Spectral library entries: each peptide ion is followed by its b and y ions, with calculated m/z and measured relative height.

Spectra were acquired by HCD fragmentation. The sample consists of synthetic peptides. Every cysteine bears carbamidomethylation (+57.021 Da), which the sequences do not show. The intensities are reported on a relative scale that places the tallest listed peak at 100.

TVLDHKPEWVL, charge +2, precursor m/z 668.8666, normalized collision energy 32
x=132.102 y=9 (y1)
x=201.123 y=100 (b2)
x=231.170 y=21 (y2)
x=314.207 y=9 (b3)
x=417.250 y=3 (y3)
x=429.234 y=6 (b4)
x=454.753 y=7 (y7^2)
x=460.745 y=4 (b8^2)
x=512.267 y=18 (y8^2)
x=553.785 y=40 (b9^2)
x=566.293 y=15 (b5)
x=568.809 y=29 (y9^2)
x=603.319 y=49 (b10^2)
x=618.343 y=5 (y10^2)
x=643.345 y=24 (y5)
x=694.388 y=24 (b6)
x=771.440 y=19 (y6)
x=791.441 y=2 (b7)
x=908.499 y=24 (y7)
x=920.484 y=21 (b8)
x=1023.526 y=23 (y8)
x=1106.563 y=24 (b9)
x=1136.610 y=29 (y9)
x=1205.631 y=6 (b10)

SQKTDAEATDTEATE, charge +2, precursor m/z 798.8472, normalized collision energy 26
x=216.098 y=54 (b2)
x=249.108 y=67 (y2)
x=344.193 y=24 (b3)
x=445.241 y=21 (b4)
x=524.233 y=41 (b10^2)
x=550.235 y=17 (y5)
x=560.267 y=39 (b5)
x=574.757 y=14 (b11^2)
x=631.305 y=54 (b6)
x=639.278 y=15 (b12^2)
x=674.797 y=63 (b13^2)
x=725.321 y=13 (b14^2)
x=760.347 y=100 (b7)
x=766.310 y=12 (y7)
x=831.384 y=79 (b8)
x=837.347 y=16 (y8)
x=966.390 y=13 (y9)
x=1047.459 y=40 (b10)
x=1348.586 y=72 (b13)
x=1381.597 y=12 (y13)

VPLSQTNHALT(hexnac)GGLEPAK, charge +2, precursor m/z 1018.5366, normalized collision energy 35
x=147.113 y=16 (y1)
x=197.128 y=17 (b2)
x=218.150 y=17 (y2)
x=310.213 y=2 (b3)
x=315.203 y=100 (y3)
x=444.245 y=7 (y4)
x=525.303 y=2 (b5)
x=614.351 y=3 (y6)
x=671.372 y=9 (y7)
x=740.394 y=3 (b7)
x=877.453 y=9 (b8)
x=948.490 y=16 (b9)
x=1061.574 y=12 (b10)